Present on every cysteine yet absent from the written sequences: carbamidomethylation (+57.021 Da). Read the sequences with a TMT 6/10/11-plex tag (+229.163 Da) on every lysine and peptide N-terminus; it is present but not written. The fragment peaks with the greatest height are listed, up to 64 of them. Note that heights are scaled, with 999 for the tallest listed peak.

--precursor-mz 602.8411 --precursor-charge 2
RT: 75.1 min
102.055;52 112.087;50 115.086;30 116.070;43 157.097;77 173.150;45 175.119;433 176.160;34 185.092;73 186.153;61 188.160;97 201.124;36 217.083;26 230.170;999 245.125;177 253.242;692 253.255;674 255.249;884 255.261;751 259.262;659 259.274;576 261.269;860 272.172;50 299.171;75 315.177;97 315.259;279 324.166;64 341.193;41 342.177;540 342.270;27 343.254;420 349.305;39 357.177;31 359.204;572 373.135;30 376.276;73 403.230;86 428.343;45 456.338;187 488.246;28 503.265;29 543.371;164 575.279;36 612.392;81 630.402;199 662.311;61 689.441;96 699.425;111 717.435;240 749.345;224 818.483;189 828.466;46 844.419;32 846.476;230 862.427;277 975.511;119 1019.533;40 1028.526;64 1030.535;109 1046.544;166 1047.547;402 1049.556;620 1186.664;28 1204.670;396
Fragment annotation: 175.12 is y1 +R, 359.20 is y3 +PS, 488.25 is y4 +E, 575.28 is y5 +S, 662.31 is y6 +S, 749.35 is y7 +S, 862.43 is y8 +L, 343.25 is b1 +L, 456.34 is b2 +L, 543.37 is b3 +S, 630.40 is b4 +S, 717.44 is b5 +S, 846.48 is b6 +E, 245.13 is y2-NH3, 341.19 is y3-H2O, 342.18 is y3-NH3, 844.42 is y8-H2O, 612.39 is b4-H2O, 699.43 is b5-H2O, 828.47 is b6-H2O, 315.26 is a1, 428.34 is a2, 689.44 is a5, 818.48 is a6, 1204.67 is parent, 102.06 is immonium E, 112.09 is immonium R-NH3, 230.17 is whole tag
Suggested sequence: LLSSSEPSR
Assignment confidence: 0.99
Modifications: only the fixed ones
Molecular formula: C48[13C]4H90N13[15N]O18
Monoisotopic mass: 1203.6662 Da
Error: +1.2 ppm
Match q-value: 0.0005

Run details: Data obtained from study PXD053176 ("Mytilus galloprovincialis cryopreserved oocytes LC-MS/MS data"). Organism: Mytilus galloprovincialis. Protein cleavage by trypsin. Instrument used: LTQ Orbitrap Elite.